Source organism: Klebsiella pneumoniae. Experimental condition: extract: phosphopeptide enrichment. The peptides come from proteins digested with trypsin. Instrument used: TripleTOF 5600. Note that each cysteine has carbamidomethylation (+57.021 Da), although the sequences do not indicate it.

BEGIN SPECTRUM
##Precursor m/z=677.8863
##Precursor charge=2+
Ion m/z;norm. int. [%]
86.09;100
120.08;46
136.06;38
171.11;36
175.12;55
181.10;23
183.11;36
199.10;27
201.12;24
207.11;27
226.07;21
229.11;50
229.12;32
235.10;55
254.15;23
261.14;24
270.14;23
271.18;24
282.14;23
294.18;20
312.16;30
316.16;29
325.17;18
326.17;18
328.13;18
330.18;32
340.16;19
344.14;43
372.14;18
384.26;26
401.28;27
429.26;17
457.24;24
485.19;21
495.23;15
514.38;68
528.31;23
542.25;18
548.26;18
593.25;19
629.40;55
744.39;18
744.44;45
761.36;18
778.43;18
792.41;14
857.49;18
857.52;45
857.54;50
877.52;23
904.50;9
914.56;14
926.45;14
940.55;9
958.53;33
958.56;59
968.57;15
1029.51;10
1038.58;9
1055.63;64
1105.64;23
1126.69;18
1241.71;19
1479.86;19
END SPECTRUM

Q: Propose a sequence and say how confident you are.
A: LDAPTLDDLLLR
Confidence in the match: secure, 99%

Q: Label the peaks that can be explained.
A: y1 (175.12); y2-NH3 (271.18); b3-H2O (282.14); y3-NH3 (384.26); y3 (401.28); y7++ (429.26); y4 (514.38); y9++ (528.31); int. PTLDD (542.25); y5 (629.40); y7 (857.52); y8-H2O (940.55); y8 (958.56); y9-NH3 (1038.58)

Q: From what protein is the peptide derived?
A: Isovaleryl CoA dehydrogenase (aidB, A0A377ZP18), residues 533 to 544; number of other genes with the same peptide: 7.

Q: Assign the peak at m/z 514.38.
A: m/z 514.38 is due to y4, that is, the last 4 residues (LLLR), charge 1+.

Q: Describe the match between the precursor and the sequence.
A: That is an error of +5.7 ppm, since the calculated m/z is 677.8825.